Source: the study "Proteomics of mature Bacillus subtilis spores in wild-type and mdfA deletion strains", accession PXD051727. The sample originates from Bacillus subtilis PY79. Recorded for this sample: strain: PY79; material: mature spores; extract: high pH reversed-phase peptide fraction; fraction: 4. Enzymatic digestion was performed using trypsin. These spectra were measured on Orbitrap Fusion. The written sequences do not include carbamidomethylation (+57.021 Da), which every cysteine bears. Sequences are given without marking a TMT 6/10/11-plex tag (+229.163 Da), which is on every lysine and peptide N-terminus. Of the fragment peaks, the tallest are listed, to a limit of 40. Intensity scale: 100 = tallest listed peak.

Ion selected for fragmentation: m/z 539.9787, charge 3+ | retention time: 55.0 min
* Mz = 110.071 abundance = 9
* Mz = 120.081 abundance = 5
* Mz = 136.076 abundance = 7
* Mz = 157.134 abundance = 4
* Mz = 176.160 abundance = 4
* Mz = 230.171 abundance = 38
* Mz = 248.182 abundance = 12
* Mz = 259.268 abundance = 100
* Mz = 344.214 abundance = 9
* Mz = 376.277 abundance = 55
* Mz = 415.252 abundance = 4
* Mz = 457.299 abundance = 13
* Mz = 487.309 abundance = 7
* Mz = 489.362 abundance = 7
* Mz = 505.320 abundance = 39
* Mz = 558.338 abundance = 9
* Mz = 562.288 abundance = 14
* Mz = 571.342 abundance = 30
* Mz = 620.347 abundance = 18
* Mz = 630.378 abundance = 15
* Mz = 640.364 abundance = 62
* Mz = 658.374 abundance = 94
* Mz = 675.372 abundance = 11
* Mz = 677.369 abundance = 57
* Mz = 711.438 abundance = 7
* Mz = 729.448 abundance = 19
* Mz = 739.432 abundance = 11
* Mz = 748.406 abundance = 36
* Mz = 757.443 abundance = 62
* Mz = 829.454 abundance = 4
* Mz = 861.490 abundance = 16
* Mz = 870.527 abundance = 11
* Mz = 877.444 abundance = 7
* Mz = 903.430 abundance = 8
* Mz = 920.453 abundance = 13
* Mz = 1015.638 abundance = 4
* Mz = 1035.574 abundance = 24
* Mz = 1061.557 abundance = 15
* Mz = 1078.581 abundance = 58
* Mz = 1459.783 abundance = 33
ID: NLNSVLAGN(deam)EK [99%]
Mods: deamidation on N9
Elemental formula: C64[13C]8H122N16[15N]2O23
Theoretical neutral mass: 1616.9139 Da
Error: +0.2 ppm
Share of listed intensity explained: 62%
Backbone bonds with an ion: 10 of 10
Species: Bacillus subtilis
Measured neutral mass: 1616.914 Da
Order taken from the database: none
Peak annotations:
whole tag	230.171
b1	344.214
y1	376.277
b2	457.299
y2-H2O	487.309
y2	505.320
b3	571.342
y3	620.347
a4	630.378
b4-H2O	640.364
b4	658.374
y4	677.369
a5	729.448
b5-H2O	739.432
y5	748.406
b5	757.443
y6	861.490
b6	870.527